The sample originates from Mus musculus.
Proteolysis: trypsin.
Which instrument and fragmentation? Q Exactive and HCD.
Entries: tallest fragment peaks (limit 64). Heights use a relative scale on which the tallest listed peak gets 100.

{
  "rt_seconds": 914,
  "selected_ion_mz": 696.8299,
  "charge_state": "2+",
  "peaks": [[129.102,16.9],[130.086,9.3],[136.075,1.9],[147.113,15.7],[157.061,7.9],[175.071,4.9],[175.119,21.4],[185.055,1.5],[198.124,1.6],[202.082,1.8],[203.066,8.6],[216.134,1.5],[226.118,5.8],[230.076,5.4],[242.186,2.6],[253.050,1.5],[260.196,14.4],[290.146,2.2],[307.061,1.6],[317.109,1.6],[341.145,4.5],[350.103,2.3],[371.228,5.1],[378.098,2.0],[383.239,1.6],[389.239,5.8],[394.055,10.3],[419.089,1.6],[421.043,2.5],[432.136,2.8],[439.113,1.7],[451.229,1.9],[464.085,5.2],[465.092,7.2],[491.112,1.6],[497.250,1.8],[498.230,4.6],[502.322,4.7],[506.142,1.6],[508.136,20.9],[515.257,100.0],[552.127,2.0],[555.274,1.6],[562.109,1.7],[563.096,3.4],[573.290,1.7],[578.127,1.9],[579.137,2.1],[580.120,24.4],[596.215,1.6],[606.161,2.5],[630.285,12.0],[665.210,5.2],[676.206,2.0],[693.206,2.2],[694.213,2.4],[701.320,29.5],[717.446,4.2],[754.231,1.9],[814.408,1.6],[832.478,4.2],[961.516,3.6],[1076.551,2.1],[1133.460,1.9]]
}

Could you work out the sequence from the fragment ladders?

Precursor m/z = 696.8299, charge = 2+, neutral mass = 1391.645 Da.

y series from the C-terminal end, starting value H2O + H+ (19.018):
y1 147.113: +128.095 = K
y2 260.196: +113.083 = L/I
y3 389.239: +129.043 = E
y4 502.322: +113.083 = L/I
y6 717.446: +215.124 = tentatively K + S, order unknown
y7 832.478: +115.032 = D
y8 961.516: +129.038 = E
y9 1076.551: +115.035 = D
What remains between the final y ion and the whole peptide (MH+)? 316.10 = a gap, not read here

The b ions, taken from the N-terminus, build up from a proton (1.007):
b2 203.066: +202.059 = tentatively A + M, or C + V, or D + S, order unknown
b3 317.109: +114.043 = N
b4 432.136: +115.027 = D
b6 676.206: +244.070 = tentatively D + E, or M(+15.99) + P, order unknown
b ion 1133.460: +457.254 = a gap, not read here
MH+ less water exceeds the last b ion by 241.18, corresponding to tentatively K + L/I, order unknown

These steps get as far as <202.059>NDED<215.124>LELK, leaving the gaps open. Any L could be I.

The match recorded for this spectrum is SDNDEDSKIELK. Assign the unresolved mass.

Gap 202.059 -> SD (202.059)
Gap 215.124 -> SK (215.127)
The peptide's calculated mass is 1391.642 Da.

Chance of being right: 99%
Peak assignments: y(1) = 147.113 | y(2) = 260.196 | y(3) = 389.239 | y(4) = 502.322 | y(6) = 717.446 | y(7) = 832.478 | y(8) = 961.516 | y(9) = 1076.551 | b(2) = 203.066 | b(3) = 317.109 | b(4) = 432.136 | b(6) = 676.206 | b(10) = 1133.460 | y(1)-H2O = 129.102 | y(1)-NH3 = 130.086 | y(2)-H2O = 242.186 | y(3)-H2O = 371.228 | b(2)-H2O = 185.055 | a(2) = 175.071